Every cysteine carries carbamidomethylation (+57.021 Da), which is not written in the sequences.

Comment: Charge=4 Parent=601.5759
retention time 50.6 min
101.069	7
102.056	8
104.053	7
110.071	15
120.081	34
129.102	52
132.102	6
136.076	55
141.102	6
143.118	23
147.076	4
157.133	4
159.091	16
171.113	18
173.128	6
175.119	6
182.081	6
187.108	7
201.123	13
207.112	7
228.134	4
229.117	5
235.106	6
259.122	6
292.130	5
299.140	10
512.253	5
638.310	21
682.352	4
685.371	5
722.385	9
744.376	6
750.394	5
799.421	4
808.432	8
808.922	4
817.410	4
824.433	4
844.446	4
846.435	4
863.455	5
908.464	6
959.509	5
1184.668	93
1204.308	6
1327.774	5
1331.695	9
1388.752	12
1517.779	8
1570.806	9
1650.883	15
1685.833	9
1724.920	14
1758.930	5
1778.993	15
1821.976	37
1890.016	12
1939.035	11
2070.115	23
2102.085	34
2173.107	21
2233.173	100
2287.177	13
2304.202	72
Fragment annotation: 132.102: y1; 1388.752: y12; 1650.883: y14; 1778.993: y15; 2070.115: y17; 2233.173: y18; 2304.202: y19; 171.113: b2; 1890.016: y16-NH3; 2287.177: y19-NH3; 143.118: a2; 102.056: Imm-E; 136.076: Imm-Y
Top hit: VAYYQKYVDEASKKEIKDIL
Chance of being right: 90%
Modifications: none
Mass error: +0.5 ppm
Bond coverage: 7 of 19
Organism: Mus musculus
Neutral mass: 2402.274 Da

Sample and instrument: The sample was taken from Mus musculus. The sample: extract: 80% acetonitrile supernatant, HLB solid phase extraction, reduced and alkylated peptides. No protease step here; the peptides were measured undigested. The peptides were measured on Q Exactive.